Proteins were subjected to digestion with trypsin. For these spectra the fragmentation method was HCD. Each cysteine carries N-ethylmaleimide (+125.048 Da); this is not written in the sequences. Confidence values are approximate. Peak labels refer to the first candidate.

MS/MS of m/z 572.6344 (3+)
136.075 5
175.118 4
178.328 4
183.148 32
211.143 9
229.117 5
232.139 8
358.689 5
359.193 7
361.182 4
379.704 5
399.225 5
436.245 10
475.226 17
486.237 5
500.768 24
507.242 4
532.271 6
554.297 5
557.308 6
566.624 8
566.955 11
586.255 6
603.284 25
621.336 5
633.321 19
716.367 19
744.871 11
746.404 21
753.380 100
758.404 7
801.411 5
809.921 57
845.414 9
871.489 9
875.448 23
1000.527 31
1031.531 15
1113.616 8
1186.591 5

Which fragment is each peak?
| m/z | ion |
|---|---|
| 136.075 | Y immonium |
| 175.118 | y1 |
| 183.148 | a2 |
| 211.143 | b2 |
| 232.139 | y2 |
| 358.689 | y6++ |
| 361.182 | y3 |
| 379.704 | b6++ |
| 436.245 | b7++ |
| 475.226 | y4 |
| 500.768 | b8++ |
| 557.308 | b9++ |
| 566.624 | prec-H2O+++ |
| 566.955 | prec-NH3+++ |
| 586.255 | y5-NH3 |
| 603.284 | y5 |
| 621.336 | b10++ |
| 716.367 | y6 |
| 744.871 | y12-NH3++ |
| 753.380 | y12++ |
| 758.404 | b6 |
| 801.411 | y13-NH3++ |
| 809.921 | y13++ |
| 845.414 | y7 |
| 871.489 | b7 |
| 1000.527 | b8 |
| 1113.616 | b9 |
| 1186.591 | y10 |

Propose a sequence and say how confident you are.
PIYRPMLELQNEGR - 0.99